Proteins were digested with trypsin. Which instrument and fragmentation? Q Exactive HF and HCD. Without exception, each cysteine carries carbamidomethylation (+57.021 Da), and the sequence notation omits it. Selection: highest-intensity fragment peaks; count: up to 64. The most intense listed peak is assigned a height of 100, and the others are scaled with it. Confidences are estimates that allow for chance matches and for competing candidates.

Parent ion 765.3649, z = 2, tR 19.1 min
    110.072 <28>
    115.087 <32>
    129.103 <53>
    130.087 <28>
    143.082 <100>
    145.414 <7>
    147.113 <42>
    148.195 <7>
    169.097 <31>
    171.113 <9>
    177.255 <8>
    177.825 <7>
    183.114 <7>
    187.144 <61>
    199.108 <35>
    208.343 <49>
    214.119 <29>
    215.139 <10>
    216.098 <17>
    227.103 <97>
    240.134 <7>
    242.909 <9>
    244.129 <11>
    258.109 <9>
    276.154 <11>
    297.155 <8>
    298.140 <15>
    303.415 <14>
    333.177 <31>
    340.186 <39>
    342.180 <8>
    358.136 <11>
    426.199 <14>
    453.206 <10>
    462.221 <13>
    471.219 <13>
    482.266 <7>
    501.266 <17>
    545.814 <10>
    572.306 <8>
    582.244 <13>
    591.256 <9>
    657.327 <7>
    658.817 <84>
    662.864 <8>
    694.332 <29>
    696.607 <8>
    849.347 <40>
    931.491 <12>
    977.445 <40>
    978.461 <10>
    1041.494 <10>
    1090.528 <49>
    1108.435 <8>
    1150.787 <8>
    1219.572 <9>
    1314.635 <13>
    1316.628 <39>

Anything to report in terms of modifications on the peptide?
No.

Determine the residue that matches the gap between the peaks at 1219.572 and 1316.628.
Observed difference: 97.056. Matching residue: proline (P). Residue mass: 97.053.

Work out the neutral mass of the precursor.
The m/z less the proton mass (1.00728), all multiplied by 2, is 1528.715 Da.

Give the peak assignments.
{"y1 +K": 147.113, "y2 +E": 276.154, "y3 +G": 333.177, "y4 +E": 462.221, "y7 +EEE": 849.347, "y8 +K": 977.445, "y9 +L": 1090.528, "y10 +E": 1219.572, "y11 +P": 1316.628, "y11^2": 658.817, "y12^2 +A": 694.332, "b2 +AA": 143.082, "b3 +A": 214.119, "y1-H2O": 129.103, "y1-NH3": 130.087, "a2": 115.087, "AP internal": 169.097, "PE-CO internal": 199.108, "PE internal": 227.103, "AAP internal": 240.134, "APE internal": 298.140, "PEL internal": 340.186}

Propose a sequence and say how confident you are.
AAAPELKEEEEGEK (prob. 99%)